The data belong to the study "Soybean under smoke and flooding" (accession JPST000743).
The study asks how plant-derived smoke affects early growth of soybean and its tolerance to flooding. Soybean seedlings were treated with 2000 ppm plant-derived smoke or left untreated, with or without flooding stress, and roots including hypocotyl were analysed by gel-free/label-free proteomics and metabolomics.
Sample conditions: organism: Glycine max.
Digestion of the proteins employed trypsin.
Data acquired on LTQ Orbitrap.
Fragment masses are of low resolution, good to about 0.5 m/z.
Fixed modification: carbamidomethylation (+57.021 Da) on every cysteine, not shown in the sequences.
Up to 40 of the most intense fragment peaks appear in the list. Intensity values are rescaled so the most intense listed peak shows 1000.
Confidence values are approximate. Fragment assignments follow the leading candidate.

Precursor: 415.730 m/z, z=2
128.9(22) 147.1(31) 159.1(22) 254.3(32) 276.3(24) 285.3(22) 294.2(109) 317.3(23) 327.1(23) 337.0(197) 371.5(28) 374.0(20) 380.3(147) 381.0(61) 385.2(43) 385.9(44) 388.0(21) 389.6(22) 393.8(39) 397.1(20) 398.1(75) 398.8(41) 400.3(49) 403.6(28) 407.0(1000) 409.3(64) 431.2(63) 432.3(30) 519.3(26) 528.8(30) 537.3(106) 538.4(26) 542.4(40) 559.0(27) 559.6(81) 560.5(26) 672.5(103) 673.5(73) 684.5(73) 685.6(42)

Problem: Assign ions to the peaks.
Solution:
407.0,precursor-H2O²⁺
337.0,y5²⁺
380.3,y6²⁺
294.2,y2
537.3,b5
672.5,y5
684.5,b6
431.2,y3
400.3,b4
685.6,b6 13C
542.4,y4-NH3
254.3,b3-H2O
147.1,y1
519.3,b5-H2O
538.4,b5 13C
276.3,y2-H2O
159.1,b2

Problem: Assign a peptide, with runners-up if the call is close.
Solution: ASLQHFK (prob. 99%)

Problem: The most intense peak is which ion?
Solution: mz=407.0; ion=precursor-H2O²⁺; description=the whole peptide after loss of water

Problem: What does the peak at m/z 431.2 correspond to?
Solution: The peak at m/z 431.2 is y3: the last 3 residues (HFK), charge 1+.